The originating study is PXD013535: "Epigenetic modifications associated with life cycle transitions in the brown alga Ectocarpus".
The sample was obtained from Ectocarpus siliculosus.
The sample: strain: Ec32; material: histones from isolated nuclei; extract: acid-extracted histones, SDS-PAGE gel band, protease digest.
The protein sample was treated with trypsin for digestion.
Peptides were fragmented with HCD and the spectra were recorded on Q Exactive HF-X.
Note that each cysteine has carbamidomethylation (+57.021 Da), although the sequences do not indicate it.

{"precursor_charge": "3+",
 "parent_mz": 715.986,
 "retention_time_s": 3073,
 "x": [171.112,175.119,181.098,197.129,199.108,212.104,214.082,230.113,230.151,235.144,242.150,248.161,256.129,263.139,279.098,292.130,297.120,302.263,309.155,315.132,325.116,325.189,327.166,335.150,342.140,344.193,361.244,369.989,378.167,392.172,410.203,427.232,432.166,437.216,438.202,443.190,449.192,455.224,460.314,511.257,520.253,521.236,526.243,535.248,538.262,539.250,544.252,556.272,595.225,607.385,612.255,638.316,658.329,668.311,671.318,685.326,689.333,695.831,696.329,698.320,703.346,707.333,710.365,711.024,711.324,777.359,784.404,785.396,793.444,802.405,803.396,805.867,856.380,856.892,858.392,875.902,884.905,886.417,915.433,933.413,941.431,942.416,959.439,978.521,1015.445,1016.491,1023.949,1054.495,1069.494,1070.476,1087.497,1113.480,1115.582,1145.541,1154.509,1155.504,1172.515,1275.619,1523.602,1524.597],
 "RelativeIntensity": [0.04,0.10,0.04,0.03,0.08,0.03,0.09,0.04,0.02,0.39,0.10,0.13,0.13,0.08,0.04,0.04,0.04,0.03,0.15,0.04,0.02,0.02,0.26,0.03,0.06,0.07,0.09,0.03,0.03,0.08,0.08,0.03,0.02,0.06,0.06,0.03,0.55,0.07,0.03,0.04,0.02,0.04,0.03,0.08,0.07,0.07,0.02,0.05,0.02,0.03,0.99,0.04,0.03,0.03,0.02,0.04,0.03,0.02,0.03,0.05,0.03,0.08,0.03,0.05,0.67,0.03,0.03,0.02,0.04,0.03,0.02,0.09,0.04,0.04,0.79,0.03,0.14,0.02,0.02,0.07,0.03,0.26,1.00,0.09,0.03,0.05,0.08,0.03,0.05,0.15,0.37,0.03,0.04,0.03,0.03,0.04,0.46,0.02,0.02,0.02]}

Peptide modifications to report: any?
Negative.

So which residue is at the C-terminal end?
That is lysine (K).

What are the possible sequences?
VYDGTGYDCHGQGEFVLTK
Probability correct: 0.99

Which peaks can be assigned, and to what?
230.15 → y2-H2O
235.14 → a2
248.16 → y2
263.14 → b2
361.24 → y3
378.17 → b3
460.31 → y4
607.39 → y5
638.32 → y11++
695.83 → y12++
696.33 → y12++ isotope
777.36 → y13++
793.44 → y7
805.87 → y14++
875.90 → y16-H2O++
884.91 → y16++
933.41 → y17-H2O++
942.42 → y17++
978.52 → y9
1015.45 → y18-NH3++
1023.95 → y18++
1115.58 → y10
1275.62 → y11

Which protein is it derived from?
WSC domain-containing protein (Esi_0061_0039, D8LQX7), residues 369 to 387; the same sequence is also encoded elsewhere (other genes: 1).

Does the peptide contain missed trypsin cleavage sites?
Zero missed sites.